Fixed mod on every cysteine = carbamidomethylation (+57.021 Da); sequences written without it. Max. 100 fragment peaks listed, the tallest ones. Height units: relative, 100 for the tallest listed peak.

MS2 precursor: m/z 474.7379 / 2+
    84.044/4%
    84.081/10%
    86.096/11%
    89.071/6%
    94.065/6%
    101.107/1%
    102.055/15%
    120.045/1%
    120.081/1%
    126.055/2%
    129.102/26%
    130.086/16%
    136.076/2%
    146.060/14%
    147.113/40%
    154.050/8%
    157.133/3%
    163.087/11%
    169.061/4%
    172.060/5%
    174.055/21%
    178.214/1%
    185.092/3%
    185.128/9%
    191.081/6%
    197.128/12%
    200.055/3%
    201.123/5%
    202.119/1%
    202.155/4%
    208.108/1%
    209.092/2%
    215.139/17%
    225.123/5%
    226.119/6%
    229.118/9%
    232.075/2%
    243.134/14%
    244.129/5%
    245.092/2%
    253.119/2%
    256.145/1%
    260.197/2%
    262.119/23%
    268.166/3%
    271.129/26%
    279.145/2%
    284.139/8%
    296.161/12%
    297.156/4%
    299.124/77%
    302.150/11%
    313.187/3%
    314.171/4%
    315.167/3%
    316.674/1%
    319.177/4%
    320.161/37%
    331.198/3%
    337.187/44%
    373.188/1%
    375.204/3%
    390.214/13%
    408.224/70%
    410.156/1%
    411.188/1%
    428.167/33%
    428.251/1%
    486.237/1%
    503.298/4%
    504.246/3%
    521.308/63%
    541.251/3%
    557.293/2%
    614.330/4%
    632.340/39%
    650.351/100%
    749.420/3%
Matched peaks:
| m/z | ion |
|---|---|
| 147.113 | y1 |
| 408.224 | y4 |
| 521.308 | y5 |
| 185.128 | b2 |
| 129.102 | y1-18 |
| 130.086 | y1-17 |
| 390.214 | y4-18 |
| 157.133 | a2 |
| 262.119 | int(GGF) |
| 375.204 | int(IGGF) |
| 84.081 | immonium K-17 |
| 86.096 | immonium L/I |
| 101.107 | immonium K |
| 120.081 | immonium F |
| 136.076 | immonium Y |
Likeliest peptide: LAY[Phospho]IGGFK
Confidence: 99%
Alternatives: -
Modifications: phosphorylation on Y3
Molecular formula: C43H66N9O13P
Share of listed intensity explained: 31%
Backbone bonds with an ion: 4 of 7
Stretches of unproven order: L1-A2, G5-F7

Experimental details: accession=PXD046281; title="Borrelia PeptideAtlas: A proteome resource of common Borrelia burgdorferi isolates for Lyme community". Organism of origin: Borreliella burgdorferi. Recorded for this sample: run type: fraction series; strain: B31-5A4; extract: total proteome, high pH reversed-phase fractionation; fraction: fraction 11.